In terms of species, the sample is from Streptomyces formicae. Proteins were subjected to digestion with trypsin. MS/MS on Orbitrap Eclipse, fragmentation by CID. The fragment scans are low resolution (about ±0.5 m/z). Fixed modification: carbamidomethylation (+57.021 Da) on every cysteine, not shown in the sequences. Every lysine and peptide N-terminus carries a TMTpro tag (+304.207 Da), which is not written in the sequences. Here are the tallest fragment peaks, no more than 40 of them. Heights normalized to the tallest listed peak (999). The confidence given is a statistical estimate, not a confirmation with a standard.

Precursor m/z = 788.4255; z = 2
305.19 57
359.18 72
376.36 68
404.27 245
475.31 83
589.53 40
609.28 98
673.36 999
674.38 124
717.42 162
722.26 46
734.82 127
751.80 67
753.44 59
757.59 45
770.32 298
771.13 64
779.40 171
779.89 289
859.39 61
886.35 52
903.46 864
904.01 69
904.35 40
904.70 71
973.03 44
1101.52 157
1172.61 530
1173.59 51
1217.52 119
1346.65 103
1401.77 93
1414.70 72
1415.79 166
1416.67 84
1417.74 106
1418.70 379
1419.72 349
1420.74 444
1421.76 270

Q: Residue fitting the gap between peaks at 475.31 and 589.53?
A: The separation is 114.22, consistent with asparagine (N) at residue mass 114.04.

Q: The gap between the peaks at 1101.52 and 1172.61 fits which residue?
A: Peak-to-peak difference 71.09; matches alanine (A), residue mass 71.04.

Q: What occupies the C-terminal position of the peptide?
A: Arginine (R)

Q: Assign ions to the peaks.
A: 359.18 y3, 376.36 a1, 404.27 b1, 475.31 b2, 589.53 b3, 673.36 y6, 674.38 y6 iso1, 717.42 b4, 770.32 y7-18 or b5-18, 779.40 prec-18^2, 859.39 y8, 886.35 b6-17, 903.46 b6, 1101.52 y10, 1172.61 y11, 1173.59 y11 iso1, 1217.52 b9, 1401.77 b11

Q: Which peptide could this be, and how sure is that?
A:
  VANQADGQELAR	secure